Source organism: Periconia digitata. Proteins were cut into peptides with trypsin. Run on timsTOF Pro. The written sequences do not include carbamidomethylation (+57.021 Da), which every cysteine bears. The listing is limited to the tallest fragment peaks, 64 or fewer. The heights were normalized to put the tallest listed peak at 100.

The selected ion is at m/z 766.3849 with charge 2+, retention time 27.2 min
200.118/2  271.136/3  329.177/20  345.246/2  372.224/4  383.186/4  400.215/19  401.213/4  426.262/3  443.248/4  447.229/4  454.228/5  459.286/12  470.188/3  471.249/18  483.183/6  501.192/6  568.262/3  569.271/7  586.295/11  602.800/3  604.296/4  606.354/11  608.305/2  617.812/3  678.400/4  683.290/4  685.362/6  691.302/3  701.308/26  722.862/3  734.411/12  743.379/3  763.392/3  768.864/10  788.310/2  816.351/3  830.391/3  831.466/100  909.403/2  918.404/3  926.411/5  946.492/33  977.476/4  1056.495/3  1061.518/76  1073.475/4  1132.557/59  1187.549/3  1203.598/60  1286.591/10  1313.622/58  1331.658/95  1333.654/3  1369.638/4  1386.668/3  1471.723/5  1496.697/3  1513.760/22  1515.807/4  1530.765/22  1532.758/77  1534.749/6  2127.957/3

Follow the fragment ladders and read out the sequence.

Precursor at m/z 766.3849 and 2+, hence neutral mass 1530.755 Da.

y ladder as read from the C-terminus, with water plus a proton (19.018) as the base:
y 345.246: +326.228 = a gap, left open
y 459.286: +114.040 = N
y 606.354: +147.068 = F
y 734.411: +128.057 = a gap that could be Q, or A + G
y 831.466: +97.055 = P
y 946.492: +115.026 = D
y 1061.518: +115.026 = D
y 1132.557: +71.039 = A
y 1203.598: +71.041 = A
y 1331.658: +128.060 = Q
End of the y ladder to MH+: 200.10 = a gap that could be L/I + S, or T + V

Reading the b ions from the N-terminus, with a proton (1.007) as the start:
b 329.177: +328.170 = a gap, left open
b 400.215: +71.038 = A
b 471.249: +71.034 = A
b 701.308: +230.059 = a gap consistent with D + D
b 926.411: +225.103 = a gap that could be P + Q
b 1073.475: +147.064 = F
b 1286.591: +213.116 = a gap that could be G + R, or N + V
End of the b ladder to MH+ - H2O: 227.16 = a gap that could be K + V

Between the cleavages of b 1286.591 and y 345.246, by the precursor mass: 99.07 = V

Result: [200.10 Da]QAADDP[128.057 Da]FNV[227.16 Da], incomplete where a mass is shown.

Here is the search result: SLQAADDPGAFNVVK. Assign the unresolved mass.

200.10 = SL (calculated 200.116)
128.057 = GA (calculated 128.059)
227.16 = VK (calculated 227.163)
Whole peptide: calculated 1530.768 Da, measured 1530.755.

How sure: confident
Annotated peaks: 271.136 = internal-QAA | 329.177 = b3 | 345.246 = y3 | 383.186 = b4-NH3 | 400.215 = b4 | 454.228 = b5-NH3 | 459.286 = y4 | 471.249 = b5 | 568.262 = b6-H2O | 586.295 = internal-PGAFNV | 606.354 = y5 | 683.290 = b7-H2O | 701.308 = b7 | 722.862 = y14++ | 734.411 = y7 | 831.466 = y8 | 909.403 = b10-NH3 | 926.411 = b10 | 946.492 = y9 | 1061.518 = y10 | 1073.475 = b11 | 1132.557 = y11 | 1203.598 = y12 | 1286.591 = b13 | 1313.622 = y13-H2O | 1331.658 = y13